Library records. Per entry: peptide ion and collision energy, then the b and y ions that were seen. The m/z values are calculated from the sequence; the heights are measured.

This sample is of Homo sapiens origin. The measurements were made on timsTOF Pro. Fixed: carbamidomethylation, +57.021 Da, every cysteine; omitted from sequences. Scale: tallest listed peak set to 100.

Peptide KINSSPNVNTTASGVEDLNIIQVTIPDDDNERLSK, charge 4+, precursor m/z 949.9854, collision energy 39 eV
443.261 44 b4
594.778 82 y10²⁺
614.320 30 b12²⁺
741.389 28 b7
751.378 100 y13²⁺
800.402 59 b16²⁺
840.457 55 b8
954.500 65 b9
976.469 43 y8
1055.548 59 b10
1188.549 47 y10
1242.135 48 y22²⁺
1285.651 43 y23²⁺

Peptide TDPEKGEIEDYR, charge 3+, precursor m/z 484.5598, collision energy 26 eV
338.182 100 y2
453.209 43 y3
505.251 62 y8²⁺
582.252 51 y4
618.299 71 y10²⁺
695.336 81 y5
881.400 96 y7
1009.495 49 y8
1138.537 30 y9

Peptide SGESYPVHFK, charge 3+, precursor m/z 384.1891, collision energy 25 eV
274.103 54 b3
294.181 100 y2
431.240 40 y3
530.309 50 y4
621.251 37 b6
627.361 93 y5
877.457 9 y7

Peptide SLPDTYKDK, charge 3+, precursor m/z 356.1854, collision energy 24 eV
262.140 52 y2
385.190 89 y6²⁺
390.235 66 y3
433.716 83 y7²⁺
460.722 47 b8²⁺
490.258 71 y8²⁺
553.298 49 y4
654.346 46 y5
769.373 100 y6

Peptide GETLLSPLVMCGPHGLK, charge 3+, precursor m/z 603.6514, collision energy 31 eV
288.119 28 b3
317.218 54 y3
401.203 55 b4
450.215 76 y8²⁺
454.277 40 y4
499.749 81 y9²⁺
551.330 54 y5
601.319 71 b6
604.818 100 y11²⁺
608.352 29 y6
648.334 49 y12²⁺
698.372 25 b7
704.876 13 y13²⁺
768.382 22 y7
811.941 44 y15²⁺
899.423 40 y8
998.491 55 y9
1111.575 59 y10
1208.628 29 y11

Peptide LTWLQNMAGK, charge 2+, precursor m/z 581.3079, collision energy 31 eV
215.139 72 b2
401.218 57 b3
406.212 32 y4
520.255 89 y5
648.313 100 y6
756.404 24 b6
761.397 32 y7
887.444 16 b7
947.477 52 y8
1048.524 29 y9

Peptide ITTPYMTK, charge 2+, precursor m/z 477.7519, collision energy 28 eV
248.160 29 y2
379.201 10 y3
413.239 10 b4
542.264 37 y4
576.303 19 b5
639.317 100 y5
740.365 43 y6
808.391 23 b7
841.412 32 y7

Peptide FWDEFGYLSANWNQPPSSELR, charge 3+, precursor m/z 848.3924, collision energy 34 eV
393.211 80 y7²⁺
578.225 61 b4
785.415 63 y7
913.474 50 y8
983.476 47 y17²⁺
1027.517 100 y9
1058.462 39 b8

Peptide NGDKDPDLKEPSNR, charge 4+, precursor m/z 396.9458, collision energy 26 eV
237.127 50 y4²⁺
289.162 49 y2
376.194 69 y3
473.247 100 y4
479.751 73 y8²⁺
528.278 79 y9²⁺
602.289 54 y5
730.384 68 y6
958.495 59 y8

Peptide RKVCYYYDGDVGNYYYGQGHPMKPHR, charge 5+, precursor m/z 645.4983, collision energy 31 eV
409.231 76 y3
544.302 66 b4
574.763 89 b8²⁺
654.325 71 y11²⁺
660.788 66 b10²⁺
668.366 33 y5
710.322 61 b11²⁺
765.419 97 y6
795.854 80 b13²⁺
817.388 100 y13²⁺
877.386 99 b14²⁺
952.455 49 y16²⁺

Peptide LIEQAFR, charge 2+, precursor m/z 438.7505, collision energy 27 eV
322.187 21 y2
393.224 49 y3
521.283 48 y4
650.326 100 y5
763.410 35 y6

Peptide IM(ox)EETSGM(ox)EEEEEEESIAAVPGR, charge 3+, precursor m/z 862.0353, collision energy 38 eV
261.127 32 b2
329.193 67 y3
428.262 26 y4
499.299 49 y5
519.212 31 b4
570.336 100 y6
620.260 32 b5
683.420 36 y7
707.292 36 b6
764.313 24 b7
770.452 31 y8
899.495 18 y9
911.349 17 b8
1028.537 20 y10
1157.580 8 y11
1169.434 28 b10
1286.622 14 y12
1298.476 29 b11
1427.519 18 b12